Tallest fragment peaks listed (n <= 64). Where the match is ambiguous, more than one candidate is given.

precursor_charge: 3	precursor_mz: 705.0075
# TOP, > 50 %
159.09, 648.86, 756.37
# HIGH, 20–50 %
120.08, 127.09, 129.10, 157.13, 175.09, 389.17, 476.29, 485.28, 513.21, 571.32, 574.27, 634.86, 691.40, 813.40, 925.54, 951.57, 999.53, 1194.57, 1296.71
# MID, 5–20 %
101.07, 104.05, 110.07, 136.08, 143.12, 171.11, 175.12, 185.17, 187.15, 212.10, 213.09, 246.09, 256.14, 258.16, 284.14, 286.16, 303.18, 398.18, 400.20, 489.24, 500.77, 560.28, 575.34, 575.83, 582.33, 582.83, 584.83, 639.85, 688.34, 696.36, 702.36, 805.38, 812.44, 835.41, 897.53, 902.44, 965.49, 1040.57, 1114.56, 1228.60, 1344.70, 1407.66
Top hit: AMWVNPWNDPSIKPHSYA [90%]
Modified residues: none; Formula: C98H137N25O26S; Source protein: Menaquinol oxidoreductase (C3Y92_18535, A0A4P6HPB2); Residues: 295-312; Peptide ends: one end was not made by the enzyme; Stretches of unproven order: A1-W3, P6-W7, P10-I12, P14-A18
What each peak is:
104.05  imm. M
110.07  imm. H
136.08  imm. Y
159.09  imm. W
175.09  a2
389.17  b3
398.18  internal NPW
400.20  internal WVN
513.21  internal PWND
574.27  y5
702.36  y6
756.37  y13(2+)
813.40  y14(2+)
999.53  y9
1114.56  y10
1228.60  y11

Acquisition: Experimental condition: material: cells; genotype: wild type; treatment: electron donor: methanol; dose: 20 mM; medium: sulfate basal medium with cobalt and vitamin B12; time: mid-exponential phase. The proteins underwent trypsin digestion. Instrument = Orbitrap Exploris 480; fragmentation = HCD.